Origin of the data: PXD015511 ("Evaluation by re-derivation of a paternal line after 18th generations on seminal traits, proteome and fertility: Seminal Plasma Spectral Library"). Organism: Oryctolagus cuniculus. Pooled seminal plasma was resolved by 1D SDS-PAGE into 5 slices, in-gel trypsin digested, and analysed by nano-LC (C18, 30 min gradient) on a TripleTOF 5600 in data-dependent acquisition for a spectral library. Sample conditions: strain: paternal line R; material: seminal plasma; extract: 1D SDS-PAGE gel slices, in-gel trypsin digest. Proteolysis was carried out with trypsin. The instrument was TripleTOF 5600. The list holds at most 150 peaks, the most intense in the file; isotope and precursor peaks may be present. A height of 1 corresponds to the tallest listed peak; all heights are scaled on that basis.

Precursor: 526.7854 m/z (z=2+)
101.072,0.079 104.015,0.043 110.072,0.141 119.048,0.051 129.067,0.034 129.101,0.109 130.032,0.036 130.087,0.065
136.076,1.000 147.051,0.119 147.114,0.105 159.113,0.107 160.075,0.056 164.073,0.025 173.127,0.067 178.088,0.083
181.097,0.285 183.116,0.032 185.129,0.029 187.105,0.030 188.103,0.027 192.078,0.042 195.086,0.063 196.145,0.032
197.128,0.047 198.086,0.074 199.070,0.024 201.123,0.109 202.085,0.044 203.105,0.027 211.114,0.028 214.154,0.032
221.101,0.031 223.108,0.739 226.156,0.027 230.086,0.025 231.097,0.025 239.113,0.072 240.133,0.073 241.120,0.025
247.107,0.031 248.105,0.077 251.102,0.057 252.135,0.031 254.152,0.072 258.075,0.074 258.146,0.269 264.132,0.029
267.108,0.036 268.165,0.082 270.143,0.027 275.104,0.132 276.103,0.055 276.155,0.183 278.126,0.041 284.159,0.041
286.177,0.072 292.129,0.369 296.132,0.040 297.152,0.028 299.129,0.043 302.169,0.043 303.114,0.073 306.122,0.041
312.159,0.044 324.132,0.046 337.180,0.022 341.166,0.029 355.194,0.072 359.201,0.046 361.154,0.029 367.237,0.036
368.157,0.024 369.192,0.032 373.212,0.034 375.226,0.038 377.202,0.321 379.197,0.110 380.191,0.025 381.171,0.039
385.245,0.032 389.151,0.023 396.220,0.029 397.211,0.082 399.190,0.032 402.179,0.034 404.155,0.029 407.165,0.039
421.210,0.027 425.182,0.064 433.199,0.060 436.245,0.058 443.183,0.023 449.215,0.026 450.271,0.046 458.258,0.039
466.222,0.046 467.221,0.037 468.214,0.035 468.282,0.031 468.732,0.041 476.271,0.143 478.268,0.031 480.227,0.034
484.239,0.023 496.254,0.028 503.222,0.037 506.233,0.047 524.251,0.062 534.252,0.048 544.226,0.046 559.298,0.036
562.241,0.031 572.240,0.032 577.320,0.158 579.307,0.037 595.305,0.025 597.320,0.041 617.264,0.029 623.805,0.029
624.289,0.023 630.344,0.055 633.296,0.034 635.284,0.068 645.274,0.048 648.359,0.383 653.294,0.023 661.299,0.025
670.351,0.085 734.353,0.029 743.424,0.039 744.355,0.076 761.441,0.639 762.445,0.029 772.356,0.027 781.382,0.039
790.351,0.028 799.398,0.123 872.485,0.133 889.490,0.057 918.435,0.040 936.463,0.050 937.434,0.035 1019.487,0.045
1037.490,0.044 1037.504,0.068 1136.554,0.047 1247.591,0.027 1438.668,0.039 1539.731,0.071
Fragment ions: y1 (147.114); y2 (276.155); y3 (377.202); y4 (476.271); y5 (577.320); y6 (648.359); y7 (761.441); y8 (889.490); b2 (292.129); y1-H2O (129.101); y1-NH3 (130.087); y2-H2O (258.146); y4-H2O (458.258); y6-H2O (630.344); y7-H2O (743.424); y8-H2O²⁺ (436.245); b2-NH3 (275.104); a2 (264.132); internal TV-CO (173.127); internal IA (185.129); internal TV (201.123); internal TE (231.097); internal IAT-H2O (268.165); internal TVT-H2O (284.159); internal IAT (286.177); internal TVT (302.169); internal IATV (385.245); Imm-Q (101.072); Imm-Y (136.076); y7 13C (762.445)
Leading candidate: YQIATVTEK (near certain)
PTMs: none; Formula: C47H77N11O16; Share of listed intensity explained: 43%; From protein: Proteasome subunit beta (PSMB4, G1T918); Protein positions: 232-240; Order not fixed by the main ion series: none